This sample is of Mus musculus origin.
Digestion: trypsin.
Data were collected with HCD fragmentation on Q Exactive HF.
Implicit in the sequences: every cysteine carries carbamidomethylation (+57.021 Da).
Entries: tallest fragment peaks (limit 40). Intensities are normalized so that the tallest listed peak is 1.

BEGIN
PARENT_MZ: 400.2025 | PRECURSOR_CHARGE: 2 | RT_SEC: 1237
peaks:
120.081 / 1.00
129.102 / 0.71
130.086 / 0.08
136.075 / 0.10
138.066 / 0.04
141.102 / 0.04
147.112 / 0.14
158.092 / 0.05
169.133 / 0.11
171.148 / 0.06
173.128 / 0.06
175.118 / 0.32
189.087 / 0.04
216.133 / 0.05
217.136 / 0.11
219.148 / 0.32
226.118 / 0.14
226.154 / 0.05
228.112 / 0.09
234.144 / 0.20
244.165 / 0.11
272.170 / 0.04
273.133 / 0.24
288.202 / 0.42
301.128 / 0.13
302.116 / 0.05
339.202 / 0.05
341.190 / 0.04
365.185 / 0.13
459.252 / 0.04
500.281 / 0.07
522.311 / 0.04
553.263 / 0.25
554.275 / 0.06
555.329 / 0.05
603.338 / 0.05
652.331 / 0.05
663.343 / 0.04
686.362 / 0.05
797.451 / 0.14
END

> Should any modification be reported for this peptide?
Negative.

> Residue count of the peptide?
It contains 7 residues.

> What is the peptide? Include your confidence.
1. FVSTMSK (confidence 99%)

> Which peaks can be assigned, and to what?
120.081 = Imm-F, 129.102 = y1-H2O, 219.148 = a2, 553.263 = y5, 234.144 = y2, 147.112 = y1, 365.185 = y3, 130.086 = y1-NH3, 652.331 = y6, 216.133 = y2-H2O

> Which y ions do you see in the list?
y1, y2, y3, y5 and y6.